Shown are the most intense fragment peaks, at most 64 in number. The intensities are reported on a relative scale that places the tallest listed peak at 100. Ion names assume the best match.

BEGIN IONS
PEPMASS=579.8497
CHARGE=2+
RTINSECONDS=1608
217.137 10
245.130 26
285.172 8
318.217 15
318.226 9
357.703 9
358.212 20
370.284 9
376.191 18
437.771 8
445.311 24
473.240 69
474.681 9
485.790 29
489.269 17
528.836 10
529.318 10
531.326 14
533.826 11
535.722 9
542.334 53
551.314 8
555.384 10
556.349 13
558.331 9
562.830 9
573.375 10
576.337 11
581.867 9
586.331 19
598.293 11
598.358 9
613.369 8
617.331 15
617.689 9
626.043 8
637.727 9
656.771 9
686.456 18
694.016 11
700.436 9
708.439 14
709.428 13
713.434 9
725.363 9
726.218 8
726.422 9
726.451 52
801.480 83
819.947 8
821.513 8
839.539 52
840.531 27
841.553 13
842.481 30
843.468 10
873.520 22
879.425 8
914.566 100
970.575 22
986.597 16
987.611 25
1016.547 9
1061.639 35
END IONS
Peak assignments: 217.14 (a2), 245.13 (b2), 358.21 (b3), 370.28 (internal KKL), 376.19 (internal FLD), 445.31 (y4), 473.24 (b4), 485.79 (b8 2+), 489.27 (internal FLDI), 531.33 (y9 2+), 533.83 (b9-NH3 2+), 542.33 (b9 2+), 556.35 (y5-NH3), 558.33 (a5), 573.38 (y5), 586.33 (b5), 686.46 (y6), 801.48 (y7), 842.48 (b7), 914.57 (y8), 970.58 (b8), 1061.64 (y9)
Top hit: PFLDIQKKLG - 99%
Modifications: none; Chemical formula: C55H91N13O14; Precursor mass error: +3.5 ppm; Share of listed intensity explained: 54%; From protein: NADH dehydrogenase [ubiquinone] iron-sulfur protein 5 (Ndufs5, Q99LY9); Organism: Mus musculus; Precursor neutral mass: 1157.685 Da; Residues whose order the peaks leave open: none

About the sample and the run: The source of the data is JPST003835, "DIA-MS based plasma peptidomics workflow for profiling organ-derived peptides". Species: Mus musculus. Experimental condition: material: liver; extract: endogenous peptide extract. Enzyme field: none; sample not digested. The experiment used timsTOF HT as its mass spectrometer.